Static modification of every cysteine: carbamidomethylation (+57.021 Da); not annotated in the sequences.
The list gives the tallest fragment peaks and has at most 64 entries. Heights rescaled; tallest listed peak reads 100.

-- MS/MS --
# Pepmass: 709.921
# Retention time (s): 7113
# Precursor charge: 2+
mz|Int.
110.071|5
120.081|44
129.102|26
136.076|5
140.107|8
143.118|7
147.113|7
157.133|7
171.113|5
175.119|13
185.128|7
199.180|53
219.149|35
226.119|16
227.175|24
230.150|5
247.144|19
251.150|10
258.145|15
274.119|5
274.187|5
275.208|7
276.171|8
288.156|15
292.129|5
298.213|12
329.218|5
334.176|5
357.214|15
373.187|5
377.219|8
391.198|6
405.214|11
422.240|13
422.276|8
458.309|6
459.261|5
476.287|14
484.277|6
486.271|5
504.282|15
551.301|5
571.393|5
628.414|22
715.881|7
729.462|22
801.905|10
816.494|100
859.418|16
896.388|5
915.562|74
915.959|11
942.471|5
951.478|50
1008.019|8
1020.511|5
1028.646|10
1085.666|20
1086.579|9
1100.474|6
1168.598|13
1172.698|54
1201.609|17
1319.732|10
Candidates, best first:
1) VFSGLVSTGLK[+56.0262]VR | probable
PTMs: propionylation on K11
Intensity explained: 58%
Bond coverage: 11 of 12
From protein: Elongation factor 2 (EEF2, P13639)
Residues: 416-428
Taxon: Homo sapiens
Neutral mass: 1417.827 Da
Order not shown by the fragments: V1-F2
Ion assignments: 175.119 [y1], 274.187 [y2], 458.309 [y3], 571.393 [y4], 628.414 [y5], 729.462 [y6], 816.494 [y7], 915.562 [y8], 1028.646 [y9], 1085.666 [y10], 1172.698 [y11], 247.144 [b2], 334.176 [b3], 391.198 [b4], 504.282 [b5], 373.187 [b4-H2O], 486.271 [b5-H2O], 219.149 [a2], 476.287 [a5], 143.118 [internal-GL-CO], 171.113 [internal-GL], 258.145 [internal-SGL], 274.119 [internal-FSG-H2O], 288.156 [internal-VST], 292.129 [internal-FSG], 298.213 [internal-LK[+56.0262]], 357.214 [internal-SGLV], 405.214 [internal-FSGL], 120.081 [Imm-F]

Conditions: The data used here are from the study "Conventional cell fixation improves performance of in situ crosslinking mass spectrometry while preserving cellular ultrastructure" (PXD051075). The study's record names Escherichia coli and Homo sapiens. Recorded for this sample: strain: A549; material: cells; treatment: 4% formaldehyde fixation; dose: 1 mM labeling reagent; time: 30 min labeling; medium: Ham's F-12K with 10% FBS. Proteins were proteolysed with trypsin. MS instrument: Orbitrap Eclipse | fragmentation: HCD.